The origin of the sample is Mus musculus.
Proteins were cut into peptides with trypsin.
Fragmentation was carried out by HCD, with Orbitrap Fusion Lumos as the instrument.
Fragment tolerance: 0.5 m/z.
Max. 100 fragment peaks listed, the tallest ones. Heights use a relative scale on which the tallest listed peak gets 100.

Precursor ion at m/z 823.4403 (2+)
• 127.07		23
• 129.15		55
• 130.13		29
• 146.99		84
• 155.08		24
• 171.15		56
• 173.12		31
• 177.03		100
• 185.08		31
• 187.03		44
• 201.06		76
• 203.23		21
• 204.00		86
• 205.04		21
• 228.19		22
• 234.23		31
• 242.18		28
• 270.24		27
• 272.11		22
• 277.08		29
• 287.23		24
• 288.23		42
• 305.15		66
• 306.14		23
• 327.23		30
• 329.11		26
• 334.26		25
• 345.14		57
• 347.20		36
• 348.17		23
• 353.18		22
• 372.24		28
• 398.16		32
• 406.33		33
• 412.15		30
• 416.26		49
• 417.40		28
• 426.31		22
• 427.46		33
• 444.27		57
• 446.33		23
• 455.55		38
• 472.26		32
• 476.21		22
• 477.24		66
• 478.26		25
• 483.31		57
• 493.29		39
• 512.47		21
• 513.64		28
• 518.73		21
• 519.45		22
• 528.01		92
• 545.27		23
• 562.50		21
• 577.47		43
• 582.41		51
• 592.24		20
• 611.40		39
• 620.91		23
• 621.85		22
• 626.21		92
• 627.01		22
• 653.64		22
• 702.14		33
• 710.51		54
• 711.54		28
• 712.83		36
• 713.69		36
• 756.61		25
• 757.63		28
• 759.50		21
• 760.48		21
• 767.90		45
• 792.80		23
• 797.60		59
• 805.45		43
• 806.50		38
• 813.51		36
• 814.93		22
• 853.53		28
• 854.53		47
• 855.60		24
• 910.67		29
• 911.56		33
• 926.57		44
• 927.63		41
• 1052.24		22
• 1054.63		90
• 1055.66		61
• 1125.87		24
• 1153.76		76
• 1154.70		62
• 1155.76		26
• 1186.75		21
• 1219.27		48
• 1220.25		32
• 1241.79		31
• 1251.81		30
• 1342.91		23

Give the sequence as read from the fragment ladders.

The neutral mass is 1644.866 Da for the 2+ precursor at m/z 823.4403.

y fragments, read from the C-terminus, starting with one water and one proton (19.018):
y1 146.99: +127.97 = K/Q
y2 204.00: +57.01 = G
y3 305.15: +101.15 = T
y4 406.33: +101.18 = T
y5 493.29: +86.96 = S
y6 592.24: +98.95 = V
Gap from the last y ion to MH+: 1053.63 = residues left unassigned

We read the b series from the N-terminus, starting from a proton (1.007):
b2 201.06: +200.05 = tentatively A + E, or C + P, or L/I + S, or T + V, order unknown
b3 288.23: +87.17 = S
b4 345.14: +56.91 = G
b5 444.27: +99.13 = V
b? 813.51: +369.24 = residues left unassigned
b? 926.57: +113.06 = L/I
b? 1054.63: +128.06 = K/Q
b? 1153.76: +99.13 = V

The steps fix [gap 200.05]SGV[gap 369.24]L(K/Q)VSTTG(K/Q), where a mass stands for residues that they leave open. L = Leu or Ile.

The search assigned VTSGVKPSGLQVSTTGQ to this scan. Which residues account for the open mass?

VT accounts for the 200.05 gap (calc. 200.116).
KPSG accounts for the 369.24 gap (calc. 369.201).
Peptide mass: 1644.868 Da (calculated).

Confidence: 99%
Labelled peaks: b11 = 1054.63, y2 = 204.00, y1 = 146.99, b2 = 201.06, b12 = 1153.76, y3 = 305.15, b12+i = 1154.70, b11+i = 1055.66, b4 = 345.14, b5 = 444.27, b10 = 926.57, b3 = 288.23, y5 = 493.29, b9 = 813.51, y4 = 406.33, a2 = 173.12, b4-H2O = 327.23, b3-H2O = 270.24, y5-NH3 = 476.21, b5-H2O = 426.31, y6 = 592.24